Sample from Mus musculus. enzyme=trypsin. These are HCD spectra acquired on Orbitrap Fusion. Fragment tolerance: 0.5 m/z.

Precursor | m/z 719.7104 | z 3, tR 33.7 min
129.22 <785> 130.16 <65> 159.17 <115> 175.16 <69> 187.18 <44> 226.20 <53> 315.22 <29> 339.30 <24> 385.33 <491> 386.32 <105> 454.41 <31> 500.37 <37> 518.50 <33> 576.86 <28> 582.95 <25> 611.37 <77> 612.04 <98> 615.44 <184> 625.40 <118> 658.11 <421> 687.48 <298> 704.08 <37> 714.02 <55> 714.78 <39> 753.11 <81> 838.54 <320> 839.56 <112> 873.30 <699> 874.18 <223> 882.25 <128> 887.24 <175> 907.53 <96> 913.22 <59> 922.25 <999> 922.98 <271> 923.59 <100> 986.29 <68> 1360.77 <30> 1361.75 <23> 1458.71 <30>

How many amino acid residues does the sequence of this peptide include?
Its length is 19 residues.

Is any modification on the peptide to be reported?
Yes. Mods: phosphorylation on S12.

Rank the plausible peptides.
- SVKPQLAQGRSS(ph)PQLDPLR, probability 95%

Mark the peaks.
159.17,a2
175.16,y1
187.18,b2
315.22,b3
385.33,y3
386.32,y3 13C
454.41,y8-H3PO4++
500.37,y4
582.95,y15+++
611.37,b12-H3PO4++
615.44,y16+++
658.11,y17+++
687.48,prec-H3PO4+++
704.08,y13-H3PO4++
714.02,prec-H2O+++
753.11,y13++
838.54,y7
839.56,y7 13C
873.30,y15++ or y16-H3PO4++
887.24,b16++
907.53,y8-H3PO4
913.22,y16-H2O++
922.25,y16++
986.29,y17++

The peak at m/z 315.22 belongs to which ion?
m/z 315.22: b3, the first 3 residues (SVK), charge 1+.